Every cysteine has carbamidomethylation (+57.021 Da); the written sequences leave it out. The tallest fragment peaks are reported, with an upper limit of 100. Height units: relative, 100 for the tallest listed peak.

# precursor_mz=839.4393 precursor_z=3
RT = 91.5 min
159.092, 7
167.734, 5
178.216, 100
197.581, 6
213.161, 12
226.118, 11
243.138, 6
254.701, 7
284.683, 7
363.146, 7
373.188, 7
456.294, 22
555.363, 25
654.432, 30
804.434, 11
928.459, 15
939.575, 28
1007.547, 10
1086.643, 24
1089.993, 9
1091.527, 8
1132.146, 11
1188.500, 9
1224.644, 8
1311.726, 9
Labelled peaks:
* 456.294 = y4+
* 555.363 = y5+
* 654.432 = y6+
* 939.575 = y8+
* 1086.643 = y9+
* 1091.527 = b9+
* 373.188 = PQF internal
* 159.092 = imm. W
Proposed sequence: DGFK(+114.04)SSQLNNPQFVWVVPALR, 90%
PTMs: a diglycine remnant of ubiquitin on K4
Calculated mass: 2515.2972 Da
Mass error: -0.4 ppm
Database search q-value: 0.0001
Order not shown by the fragments: D1-N9, N10-Q12, V14-W15, P18-R21

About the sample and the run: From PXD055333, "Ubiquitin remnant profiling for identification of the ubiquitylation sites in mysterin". The sample was obtained from Homo sapiens. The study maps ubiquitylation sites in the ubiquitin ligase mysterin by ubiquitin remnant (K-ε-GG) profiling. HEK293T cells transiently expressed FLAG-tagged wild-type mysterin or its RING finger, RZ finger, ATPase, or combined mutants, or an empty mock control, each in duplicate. Conditions of this sample: strain: HEK293T; material: cells; genotype: mysterin RING finger mutant (H4014N) overexpression; extract: K-ε-GG ubiquitin remnant peptide enrichment. The protease here was trypsin. Measured on Orbitrap Fusion Lumos (HCD).